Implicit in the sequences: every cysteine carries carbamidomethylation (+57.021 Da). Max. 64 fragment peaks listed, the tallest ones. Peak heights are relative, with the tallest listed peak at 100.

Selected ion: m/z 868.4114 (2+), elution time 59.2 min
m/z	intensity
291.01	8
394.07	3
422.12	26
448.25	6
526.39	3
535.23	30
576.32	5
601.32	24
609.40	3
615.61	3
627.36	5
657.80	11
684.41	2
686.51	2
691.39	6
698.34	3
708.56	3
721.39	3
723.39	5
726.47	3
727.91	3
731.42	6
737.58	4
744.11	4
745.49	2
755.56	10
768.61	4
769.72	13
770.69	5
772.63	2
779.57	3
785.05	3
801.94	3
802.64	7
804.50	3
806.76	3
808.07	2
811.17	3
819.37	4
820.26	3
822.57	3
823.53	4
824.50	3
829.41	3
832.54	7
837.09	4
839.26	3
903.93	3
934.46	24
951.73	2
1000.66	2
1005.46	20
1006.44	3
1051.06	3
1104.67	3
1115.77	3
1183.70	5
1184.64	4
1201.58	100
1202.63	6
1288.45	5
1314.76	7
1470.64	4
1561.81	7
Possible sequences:
1. [Formyl]-YVMLPVADQDQCIR (85%)
PTMs: formylation on the N-terminus; Molecular formula: C74H118N20O24S2; Explained intensity: 65%; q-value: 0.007; From protein: Haptoglobin (HP, P00738); Measured neutral mass: 1734.808 Da; Order taken from the database: Y1-V2, C12-I13
Peaks accounted for: y3 = 448.25 | y4 = 576.32 | y5 = 691.39 | y6 = 819.37 | y7 = 934.46 | y8 = 1005.46 | y9 = 1104.67 | y10 = 1201.58 | y10^2 = 601.32 | y11 = 1314.76 | y11^2 = 657.80 | y12^2 = 723.39 | b2 = 291.01 | b3 = 422.12 | b4 = 535.23 | b6 = 731.42 | b13 = 1561.81 | y6+i = 820.26 | y8+i = 1006.44 | y10+i = 1202.63

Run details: The biological material was derived from Homo sapiens. Sample details: material: serum; extract: affinity purification. Peptides were produced with trypsin as the protease. Run on LTQ Orbitrap Velos, fragmented with CID. The fragment scans are low resolution (about ±0.5 m/z).